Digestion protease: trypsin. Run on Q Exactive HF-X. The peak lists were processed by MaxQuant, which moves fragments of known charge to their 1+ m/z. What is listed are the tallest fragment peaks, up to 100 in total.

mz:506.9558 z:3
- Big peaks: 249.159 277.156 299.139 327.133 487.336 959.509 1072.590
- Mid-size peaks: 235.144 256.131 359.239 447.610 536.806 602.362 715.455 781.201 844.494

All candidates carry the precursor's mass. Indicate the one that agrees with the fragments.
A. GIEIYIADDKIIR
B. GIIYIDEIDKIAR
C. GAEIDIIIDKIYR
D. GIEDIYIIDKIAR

Option B, GIIYIDEIDKIAR. In terms of matched b and y ions, the counts are 0 for A, 8 for B, 0 for C and 4 for D.

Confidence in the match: 99%
Peak labels:
y3 359.239
y4 487.336
y5 602.362
y6 715.455
y7 844.494
y8 959.509
y9 1072.590
y9^2+ 536.806
internal-IY-CO 249.159
internal-IY 277.156